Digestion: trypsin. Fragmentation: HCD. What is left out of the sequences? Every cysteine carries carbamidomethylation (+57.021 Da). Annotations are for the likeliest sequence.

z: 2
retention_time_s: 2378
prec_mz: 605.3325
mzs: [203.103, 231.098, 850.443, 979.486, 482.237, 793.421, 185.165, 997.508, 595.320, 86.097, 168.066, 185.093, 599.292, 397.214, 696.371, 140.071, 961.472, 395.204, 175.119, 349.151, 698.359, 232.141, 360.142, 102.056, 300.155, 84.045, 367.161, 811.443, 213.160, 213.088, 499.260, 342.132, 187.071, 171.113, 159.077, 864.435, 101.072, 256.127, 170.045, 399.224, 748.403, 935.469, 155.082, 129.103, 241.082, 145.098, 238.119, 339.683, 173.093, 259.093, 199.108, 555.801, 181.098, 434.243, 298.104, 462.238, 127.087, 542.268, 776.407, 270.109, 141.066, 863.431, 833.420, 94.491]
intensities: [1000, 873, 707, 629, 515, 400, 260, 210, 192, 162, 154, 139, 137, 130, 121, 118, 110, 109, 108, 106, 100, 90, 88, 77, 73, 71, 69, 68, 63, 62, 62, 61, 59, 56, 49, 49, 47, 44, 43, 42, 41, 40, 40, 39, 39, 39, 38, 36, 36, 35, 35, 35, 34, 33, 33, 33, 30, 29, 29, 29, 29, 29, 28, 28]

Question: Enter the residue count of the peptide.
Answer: Residues: 11.

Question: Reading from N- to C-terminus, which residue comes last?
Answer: Arginine (R).

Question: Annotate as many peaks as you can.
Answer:
mz,ion
175.119,y1 +R
542.268,y4 +HTE
599.292,y5 +G
698.359,y6 +V
811.443,y7 +L
997.508,y9 +GE
499.260,y9^2
555.801,y10^2 +I
213.160,b2 +VI
399.224,b4 +GE
462.238,y8-NH3^2
185.165,a2
300.155,internal IGE
84.045,immonium E-H2O
86.097,immonium L/I
102.056,immonium E

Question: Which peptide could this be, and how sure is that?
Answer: {"VIGELVGHTER": "99%"}
Probably co-isolated: TEEGPTLSYGR, 2+, precursor 605.29. Ions: b2 231.098, y2 232.141, b3 360.142, y3 395.204, y4 482.237, y5 595.320, y6 696.371, y7 793.421, y8 850.443, y9 979.486